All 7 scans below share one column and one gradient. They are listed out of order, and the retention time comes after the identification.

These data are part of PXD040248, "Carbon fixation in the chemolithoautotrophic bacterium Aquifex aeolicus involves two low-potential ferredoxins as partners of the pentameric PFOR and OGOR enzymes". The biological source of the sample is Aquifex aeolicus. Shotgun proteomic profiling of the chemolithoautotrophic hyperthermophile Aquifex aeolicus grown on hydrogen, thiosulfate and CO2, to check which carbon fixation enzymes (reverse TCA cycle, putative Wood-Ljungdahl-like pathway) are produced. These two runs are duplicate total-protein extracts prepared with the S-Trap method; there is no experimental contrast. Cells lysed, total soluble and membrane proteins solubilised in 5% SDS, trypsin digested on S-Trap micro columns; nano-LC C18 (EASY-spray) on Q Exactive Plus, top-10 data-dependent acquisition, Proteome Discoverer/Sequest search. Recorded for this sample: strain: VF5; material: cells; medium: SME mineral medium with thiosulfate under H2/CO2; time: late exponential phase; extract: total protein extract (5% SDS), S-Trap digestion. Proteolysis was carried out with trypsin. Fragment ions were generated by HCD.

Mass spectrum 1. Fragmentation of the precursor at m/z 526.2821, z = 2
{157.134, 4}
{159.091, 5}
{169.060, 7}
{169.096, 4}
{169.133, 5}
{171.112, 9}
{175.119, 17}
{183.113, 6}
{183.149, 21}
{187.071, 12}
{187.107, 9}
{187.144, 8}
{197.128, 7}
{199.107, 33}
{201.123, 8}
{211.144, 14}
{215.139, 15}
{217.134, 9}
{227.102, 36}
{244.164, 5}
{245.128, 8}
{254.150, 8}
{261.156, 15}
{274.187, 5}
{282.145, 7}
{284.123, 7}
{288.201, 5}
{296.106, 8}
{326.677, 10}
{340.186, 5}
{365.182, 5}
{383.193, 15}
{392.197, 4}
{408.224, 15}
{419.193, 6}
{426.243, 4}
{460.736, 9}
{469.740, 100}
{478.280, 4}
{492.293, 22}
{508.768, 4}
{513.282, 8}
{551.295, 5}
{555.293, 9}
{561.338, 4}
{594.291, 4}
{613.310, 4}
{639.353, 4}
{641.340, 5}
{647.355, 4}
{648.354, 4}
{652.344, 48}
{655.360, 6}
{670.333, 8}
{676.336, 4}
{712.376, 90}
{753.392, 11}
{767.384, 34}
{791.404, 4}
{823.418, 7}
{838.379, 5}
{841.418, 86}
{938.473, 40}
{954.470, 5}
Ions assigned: 175.119 [y1 +R], 288.201 [y2 +L], 492.293 [y4 +GF], 655.360 [y5 +Y], 712.376 [y6 +G], 841.418 [y7 +E], 938.473 [y8 +P], 469.740 [y8++], 211.144 [b2 +LP], 340.186 [b3 +E], 823.418 [y7-H2O], 460.736 [y8-H2O++], 183.149 [a2], 169.060 [internal EG-H2O], 187.071 [internal EG], 199.107 [internal PE-CO], 227.102 [internal PE], 284.123 [internal PEG]
Interpretation: LPEGYGFLR (very high)
tR = 105.4 min

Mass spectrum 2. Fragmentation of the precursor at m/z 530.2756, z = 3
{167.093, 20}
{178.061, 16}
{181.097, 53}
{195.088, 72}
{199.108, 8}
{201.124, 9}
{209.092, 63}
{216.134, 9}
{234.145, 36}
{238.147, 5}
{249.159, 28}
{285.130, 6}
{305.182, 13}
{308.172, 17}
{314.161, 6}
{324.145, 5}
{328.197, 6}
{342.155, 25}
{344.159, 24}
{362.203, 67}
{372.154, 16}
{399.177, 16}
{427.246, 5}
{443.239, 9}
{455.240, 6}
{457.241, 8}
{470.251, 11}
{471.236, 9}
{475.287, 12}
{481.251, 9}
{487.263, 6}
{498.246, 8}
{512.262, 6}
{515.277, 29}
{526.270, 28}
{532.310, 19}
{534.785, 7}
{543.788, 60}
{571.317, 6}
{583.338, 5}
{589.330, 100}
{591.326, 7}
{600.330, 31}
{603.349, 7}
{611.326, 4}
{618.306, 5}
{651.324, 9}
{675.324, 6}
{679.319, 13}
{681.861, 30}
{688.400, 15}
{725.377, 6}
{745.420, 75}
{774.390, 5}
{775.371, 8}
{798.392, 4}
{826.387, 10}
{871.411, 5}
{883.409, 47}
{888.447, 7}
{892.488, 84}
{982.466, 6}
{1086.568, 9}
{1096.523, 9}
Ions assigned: 234.145 [y2 +SK], 305.182 [y3 +A], 362.203 [y4 +G], 475.287 [y5 +I], 238.147 [y5++], 532.310 [y6 +G], 589.330 [y7 +G], 688.400 [y8 +V], 745.420 [y9 +G], 892.488 [y10 +F], 515.277 [y11++ +H], 1086.568 [y12 +G], 543.788 [y12++], 600.330 [y13++ +L], 681.861 [y14++ +Y], 487.263 [y15+++ +P], 216.134 [y2-H2O], 571.317 [y7-H2O], 534.785 [y12-H2O++], 591.326 [y13-H2O++], 209.092 [b2-H2O], 372.154 [b3-H2O], 679.319 [b6-H2O], 826.387 [b7-H2O], 883.409 [b8-H2O], 1096.523 [b11-H2O], 199.108 [a2], 167.093 [internal GH-CO], 195.088 [internal GH], 308.172 [internal LGH], 342.155 [internal GHF], 399.177 [internal GHFG], 455.240 [internal LGHF], 471.236 [internal YLGH]
Interpretation: EPYLGHFGVGGIGASK (very high)
tR = 100.9 min

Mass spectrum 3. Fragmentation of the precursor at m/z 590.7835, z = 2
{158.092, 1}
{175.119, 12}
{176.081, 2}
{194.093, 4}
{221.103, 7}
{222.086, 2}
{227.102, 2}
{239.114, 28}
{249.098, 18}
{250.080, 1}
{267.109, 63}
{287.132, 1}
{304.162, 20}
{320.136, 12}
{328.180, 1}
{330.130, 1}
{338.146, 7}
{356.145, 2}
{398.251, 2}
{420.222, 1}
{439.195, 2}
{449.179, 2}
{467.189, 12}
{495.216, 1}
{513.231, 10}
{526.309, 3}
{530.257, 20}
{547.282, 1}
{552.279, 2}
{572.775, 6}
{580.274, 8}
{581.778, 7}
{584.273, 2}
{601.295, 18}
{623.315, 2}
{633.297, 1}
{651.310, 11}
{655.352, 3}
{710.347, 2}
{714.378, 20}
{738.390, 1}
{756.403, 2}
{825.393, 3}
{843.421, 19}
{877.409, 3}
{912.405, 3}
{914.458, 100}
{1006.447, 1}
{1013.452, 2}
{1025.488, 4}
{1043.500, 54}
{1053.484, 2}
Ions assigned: 175.119 [y1 +R], 304.162 [y2 +E], 530.257 [y4 +PE], 601.295 [y5 +A], 714.378 [y6 +L], 843.421 [y7 +E], 914.458 [y8 +A], 1043.500 [y9 +E], 267.109 [b2 +HE], 338.146 [b3 +A], 467.189 [b4 +E], 580.274 [b5 +L], 651.310 [b6 +A], 877.409 [b8 +PE], 1006.447 [b9 +E], 158.092 [y1-NH3], 287.132 [y2-NH3], 513.231 [y4-NH3], 584.273 [y5-NH3], 1025.488 [y9-H2O], 249.098 [b2-H2O], 320.136 [b3-H2O], 449.179 [b4-H2O], 633.297 [b6-H2O], 239.114 [a2], 439.195 [a4], 552.279 [a5], 623.315 [a6], 581.778 [precursor-H2O++], 227.102 [internal PE], 330.130 [internal EAE], 356.145 [internal PEE]
Interpretation: HEAELAPEER (very high)
tR = 28.6 min

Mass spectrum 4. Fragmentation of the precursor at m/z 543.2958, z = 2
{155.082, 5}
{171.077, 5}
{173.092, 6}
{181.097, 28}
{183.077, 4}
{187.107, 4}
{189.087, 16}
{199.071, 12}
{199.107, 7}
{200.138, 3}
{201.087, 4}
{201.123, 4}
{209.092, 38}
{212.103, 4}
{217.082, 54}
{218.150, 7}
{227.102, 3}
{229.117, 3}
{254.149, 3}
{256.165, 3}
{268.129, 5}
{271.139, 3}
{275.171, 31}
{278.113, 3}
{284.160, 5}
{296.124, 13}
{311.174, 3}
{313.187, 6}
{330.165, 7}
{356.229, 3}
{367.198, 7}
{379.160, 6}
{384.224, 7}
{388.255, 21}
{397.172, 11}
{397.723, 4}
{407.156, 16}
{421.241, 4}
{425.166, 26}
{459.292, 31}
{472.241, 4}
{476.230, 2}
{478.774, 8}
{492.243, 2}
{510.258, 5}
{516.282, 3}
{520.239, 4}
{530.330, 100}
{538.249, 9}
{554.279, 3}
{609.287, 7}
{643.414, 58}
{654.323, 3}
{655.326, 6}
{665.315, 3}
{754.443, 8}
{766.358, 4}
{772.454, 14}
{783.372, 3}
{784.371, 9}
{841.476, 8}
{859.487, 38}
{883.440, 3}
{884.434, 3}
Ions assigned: 218.150 [y2 +AK], 275.171 [y3 +G], 388.255 [y4 +L], 459.292 [y5 +A], 530.330 [y6 +A], 643.414 [y7 +I], 772.454 [y8 +E], 859.487 [y9 +S], 478.774 [y10++ +P], 227.102 [b2 +EP], 200.138 [y2-H2O], 201.123 [y2-NH3], 754.443 [y8-H2O], 841.476 [y9-H2O], 421.241 [y9-H2O++], 209.092 [b2-H2O], 296.124 [b3-H2O], 425.166 [b4-H2O], 538.249 [b5-H2O], 609.287 [b6-H2O], 199.107 [a2], 189.087 [internal SE-CO], 199.071 [internal SE-H2O], 217.082 [internal SE], 256.165 [internal IAA], 313.187 [internal AALG], 330.165 [internal SEI]
Interpretation: EPSEIAALGAK (very high)
tR = 70.4 min

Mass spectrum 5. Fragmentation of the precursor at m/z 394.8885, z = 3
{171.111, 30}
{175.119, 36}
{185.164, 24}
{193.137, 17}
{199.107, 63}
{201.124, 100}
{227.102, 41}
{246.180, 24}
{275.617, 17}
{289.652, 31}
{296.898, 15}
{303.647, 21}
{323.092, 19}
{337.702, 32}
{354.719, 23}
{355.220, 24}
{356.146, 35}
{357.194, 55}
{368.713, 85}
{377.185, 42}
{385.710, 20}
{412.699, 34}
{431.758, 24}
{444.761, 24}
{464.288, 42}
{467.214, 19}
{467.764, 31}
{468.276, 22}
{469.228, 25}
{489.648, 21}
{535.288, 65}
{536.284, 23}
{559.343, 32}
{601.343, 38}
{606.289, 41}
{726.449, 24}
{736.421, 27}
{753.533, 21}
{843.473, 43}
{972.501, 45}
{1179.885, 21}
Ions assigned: 246.180 [y2 +VK], 464.288 [y4 +FA], 601.343 [y5 +H], 843.473 [y7 +EL], 972.501 [y8 +E], 535.288 [y9++ +P], 357.194 [y9+++], 469.228 [b4], 193.137 [b2-H2O], 356.146 [internal PEE], 606.289 [internal PEELH]
Interpretation: IPEELHFAVK (very high)
tR = 86.3 min

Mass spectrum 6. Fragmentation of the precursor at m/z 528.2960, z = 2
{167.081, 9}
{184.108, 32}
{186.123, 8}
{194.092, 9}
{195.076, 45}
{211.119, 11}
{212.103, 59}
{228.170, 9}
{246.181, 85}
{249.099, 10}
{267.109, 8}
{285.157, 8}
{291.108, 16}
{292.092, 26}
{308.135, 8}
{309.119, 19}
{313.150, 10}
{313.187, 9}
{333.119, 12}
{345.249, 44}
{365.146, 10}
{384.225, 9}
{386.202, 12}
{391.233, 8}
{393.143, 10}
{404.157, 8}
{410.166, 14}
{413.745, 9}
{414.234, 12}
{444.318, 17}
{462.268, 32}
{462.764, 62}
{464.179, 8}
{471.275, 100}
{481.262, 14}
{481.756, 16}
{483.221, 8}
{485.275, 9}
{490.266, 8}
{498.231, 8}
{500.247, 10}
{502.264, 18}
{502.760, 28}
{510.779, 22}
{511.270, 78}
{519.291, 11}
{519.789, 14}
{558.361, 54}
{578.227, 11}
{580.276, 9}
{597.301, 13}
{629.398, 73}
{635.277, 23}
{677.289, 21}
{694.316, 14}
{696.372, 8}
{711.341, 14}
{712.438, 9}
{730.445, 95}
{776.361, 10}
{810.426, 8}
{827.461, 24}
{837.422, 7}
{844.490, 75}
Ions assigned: 246.181 [y2 +VK], 345.249 [y3 +V], 444.318 [y4 +V], 558.361 [y5 +N], 629.398 [y6 +A], 730.445 [y7 +T], 844.490 [y8 +N], 471.275 [y9++ +P], 212.103 [b2 +NP], 498.231 [b5 +NTA], 711.341 [b7 +NV], 228.170 [y2-H2O], 712.438 [y7-H2O], 827.461 [y8-NH3], 413.745 [y8-H2O++], 414.234 [y8-NH3++], 462.268 [y9-H2O++], 462.764 [y9-NH3++], 194.092 [b2-H2O], 195.076 [b2-NH3], 308.135 [b3-H2O], 309.119 [b3-NH3], 410.166 [b4-NH3], 694.316 [b7-NH3], 184.108 [a2], 519.291 [precursor-H2O++], 285.157 [internal ANV], 313.150 [internal PNT], 313.187 [internal NVV], 384.225 [internal ANVV], 386.202 [internal TANV], 597.301 [internal PNTANV], 519.789 [precursor-H2O++ 13C]
Interpretation: NPNTANVVVK (very high)
tR = 37.0 min

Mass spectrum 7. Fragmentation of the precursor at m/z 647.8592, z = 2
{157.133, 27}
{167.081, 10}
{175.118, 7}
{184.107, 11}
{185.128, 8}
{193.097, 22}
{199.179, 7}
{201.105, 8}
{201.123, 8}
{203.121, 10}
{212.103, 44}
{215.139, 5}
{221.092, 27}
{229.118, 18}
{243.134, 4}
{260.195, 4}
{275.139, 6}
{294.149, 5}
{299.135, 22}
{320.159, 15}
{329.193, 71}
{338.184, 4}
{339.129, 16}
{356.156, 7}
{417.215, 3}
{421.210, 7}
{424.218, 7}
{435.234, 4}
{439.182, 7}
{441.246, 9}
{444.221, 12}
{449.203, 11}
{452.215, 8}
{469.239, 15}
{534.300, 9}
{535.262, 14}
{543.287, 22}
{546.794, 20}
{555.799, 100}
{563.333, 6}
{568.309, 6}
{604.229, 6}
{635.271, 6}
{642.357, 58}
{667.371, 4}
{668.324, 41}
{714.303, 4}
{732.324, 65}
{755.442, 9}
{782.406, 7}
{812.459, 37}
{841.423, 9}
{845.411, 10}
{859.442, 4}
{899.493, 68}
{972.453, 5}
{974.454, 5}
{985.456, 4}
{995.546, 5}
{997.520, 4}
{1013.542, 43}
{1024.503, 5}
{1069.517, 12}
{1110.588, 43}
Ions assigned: 175.118 [y1 +R], 329.193 [y3 +GP], 444.221 [y4 +D], 543.287 [y5 +V], 642.357 [y6 +V], 755.442 [y7 +I], 812.459 [y8 +G], 899.493 [y9 +S], 1013.542 [y10 +N], 1110.588 [y11 +P], 555.799 [y11++], 185.128 [b2 +AI], 441.246 [y9-H2O++], 546.794 [y11-H2O++], 157.133 [a2], 184.107 [internal PN-CO], 212.103 [internal PN], 299.135 [internal PNS], 356.156 [internal PNSG], 469.239 [internal PNSGI], 568.309 [internal PNSGIV]
Interpretation: AIPNSGIVVDGPR (very high)
tR = 83.2 min